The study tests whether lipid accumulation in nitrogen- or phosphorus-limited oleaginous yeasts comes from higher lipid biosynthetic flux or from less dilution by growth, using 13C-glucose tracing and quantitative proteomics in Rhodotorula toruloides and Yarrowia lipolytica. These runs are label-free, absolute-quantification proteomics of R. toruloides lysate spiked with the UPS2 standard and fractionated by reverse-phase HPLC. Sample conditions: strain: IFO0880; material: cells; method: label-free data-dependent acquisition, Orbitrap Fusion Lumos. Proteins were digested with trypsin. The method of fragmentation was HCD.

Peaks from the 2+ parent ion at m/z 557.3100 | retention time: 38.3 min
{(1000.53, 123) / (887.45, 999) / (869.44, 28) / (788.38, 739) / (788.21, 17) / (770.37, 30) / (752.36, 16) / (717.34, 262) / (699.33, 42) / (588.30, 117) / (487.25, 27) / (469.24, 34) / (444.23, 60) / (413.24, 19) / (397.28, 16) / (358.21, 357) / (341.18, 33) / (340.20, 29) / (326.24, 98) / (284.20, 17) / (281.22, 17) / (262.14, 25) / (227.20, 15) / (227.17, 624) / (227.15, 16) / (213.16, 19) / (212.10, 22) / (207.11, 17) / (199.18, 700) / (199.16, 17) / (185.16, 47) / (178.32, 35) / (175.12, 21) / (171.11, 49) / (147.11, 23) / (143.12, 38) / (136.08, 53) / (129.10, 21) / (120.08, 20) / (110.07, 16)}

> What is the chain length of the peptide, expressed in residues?
10 residues.

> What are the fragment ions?
| m/z | ion |
|---|---|
| 129.10 | y1-H2O |
| 143.12 | internal-VA-CO |
| 147.11 | y1 |
| 171.11 | internal-VA |
| 185.16 | internal-LV-CO |
| 199.18 | a2 |
| 212.10 | internal-PN |
| 213.16 | internal-LV |
| 227.17 | b2 |
| 284.20 | internal-LVA |
| 326.24 | b3 |
| 340.20 | y3-H2O |
| 341.18 | y3-NH3 |
| 358.21 | y3 |
| 397.28 | b4 |
| 413.24 | internal-LVAE |
| 444.23 | y8++ |
| 469.24 | y4-H2O |
| 487.25 | y4 |
| 588.30 | y5 |
| 699.33 | y6-H2O |
| 717.34 | y6 |
| 770.37 | y7-H2O |
| 788.38 | y7 |
| 869.44 | y8-H2O |
| 887.45 | y8 |
| 1000.53 | y9 |

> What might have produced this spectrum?
* LLVAETEPNK [near certain]

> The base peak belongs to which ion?
Peak m/z 887.45 -> y8: the last 8 residues (VAETEPNK), charge 1+.

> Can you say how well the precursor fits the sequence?
The expected m/z is 557.3111, making the error -2.1 ppm.

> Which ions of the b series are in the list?
b2, b3 and b4.

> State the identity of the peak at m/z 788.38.
m/z 788.38 = y7; the last 7 residues (AETEPNK), charge 1+.